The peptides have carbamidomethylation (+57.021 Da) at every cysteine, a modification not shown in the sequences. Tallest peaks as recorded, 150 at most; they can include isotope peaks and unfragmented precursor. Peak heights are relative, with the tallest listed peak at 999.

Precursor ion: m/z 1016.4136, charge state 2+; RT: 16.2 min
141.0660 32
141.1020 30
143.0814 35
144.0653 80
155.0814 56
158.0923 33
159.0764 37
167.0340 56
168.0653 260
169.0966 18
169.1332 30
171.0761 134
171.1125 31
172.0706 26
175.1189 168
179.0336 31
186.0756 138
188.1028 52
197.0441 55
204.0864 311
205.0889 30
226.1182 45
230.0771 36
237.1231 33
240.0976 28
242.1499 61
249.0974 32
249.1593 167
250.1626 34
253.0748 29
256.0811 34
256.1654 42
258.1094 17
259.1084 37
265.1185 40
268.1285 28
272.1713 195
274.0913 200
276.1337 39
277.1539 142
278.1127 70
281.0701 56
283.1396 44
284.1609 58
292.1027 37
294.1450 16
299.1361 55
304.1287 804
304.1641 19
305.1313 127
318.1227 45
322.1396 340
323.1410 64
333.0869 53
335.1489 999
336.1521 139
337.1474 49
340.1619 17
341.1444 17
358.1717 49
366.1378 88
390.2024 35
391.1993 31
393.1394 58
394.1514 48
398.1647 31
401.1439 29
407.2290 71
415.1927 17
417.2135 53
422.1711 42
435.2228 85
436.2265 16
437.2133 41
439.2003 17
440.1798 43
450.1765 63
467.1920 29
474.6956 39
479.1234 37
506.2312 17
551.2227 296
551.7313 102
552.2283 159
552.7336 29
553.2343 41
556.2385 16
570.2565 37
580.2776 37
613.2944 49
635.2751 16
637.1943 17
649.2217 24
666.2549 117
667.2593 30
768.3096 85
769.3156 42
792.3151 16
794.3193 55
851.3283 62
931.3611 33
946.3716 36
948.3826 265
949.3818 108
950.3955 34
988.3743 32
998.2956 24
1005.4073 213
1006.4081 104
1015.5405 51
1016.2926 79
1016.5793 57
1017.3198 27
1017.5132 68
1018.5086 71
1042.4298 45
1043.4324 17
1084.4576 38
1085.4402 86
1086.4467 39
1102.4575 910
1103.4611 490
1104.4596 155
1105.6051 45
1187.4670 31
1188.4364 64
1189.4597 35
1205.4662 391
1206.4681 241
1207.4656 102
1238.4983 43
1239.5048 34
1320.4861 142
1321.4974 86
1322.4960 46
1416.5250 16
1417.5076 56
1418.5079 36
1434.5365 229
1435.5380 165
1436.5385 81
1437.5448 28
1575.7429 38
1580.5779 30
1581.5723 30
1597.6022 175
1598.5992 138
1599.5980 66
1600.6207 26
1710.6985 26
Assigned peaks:
| m/z | ion |
|---|---|
| 158.09 | y1-NH3 |
| 175.12 | y1 |
| 237.12 | a2 |
| 265.12 | b2 |
| 283.14 | internal PGQ |
| 318.12 | y2-NH3 |
| 335.15 | y2 |
| 336.15 | y2 isotope |
| 340.16 | internal GPGQ |
| 391.20 | internal LYN |
| 393.14 | internal YND |
| 398.16 | internal PGQD |
| 437.21 | internal PGPGQ |
| 450.18 | y3 |
| 474.70 | y8^2+ |
| 551.22 | y4 |
| 551.73 | y10^2+ |
| 552.23 | y4 isotope |
| 553.23 | y4 2nd isotope |
| 649.22 | y5-NH3 |
| 666.25 | y5 |
| 667.26 | y5 isotope |
| 794.32 | y6 |
| 851.33 | y7 |
| 931.36 | y8-NH3 |
| 948.38 | y8 |
| 949.38 | y8 isotope |
| 988.37 | y9-NH3 |
| 1005.41 | y9 |
| 1006.41 | y9 isotope |
| 1085.44 | y10-NH3 |
| 1086.45 | y10-NH3 isotope |
| 1102.46 | y10 |
| 1103.46 | y10 isotope |
| 1104.46 | y10 2nd isotope |
| 1238.50 | b11 |
| 1239.50 | b11 isotope |
Best match: TYLYNDCPGPGQDTDCR (0.99)
Modified residues: only the fixed ones
Theoretical neutral mass: 2030.8098 Da
Precursor error: +1.4 ppm
Intensity explained: 39%
Bond coverage: 11 of 16
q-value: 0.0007
From protein: Tumor necrosis factor receptor superfamily member 1A (TNFRSF1A, P19438)
Residues: 66-82
Organism: Homo sapiens
Observed mass: 2030.813 Da

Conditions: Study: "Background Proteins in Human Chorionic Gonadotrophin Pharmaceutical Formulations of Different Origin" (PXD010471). This one is from Homo sapiens. Protease: trypsin. Fragmentation by HCD; spectra measured on Q Exactive.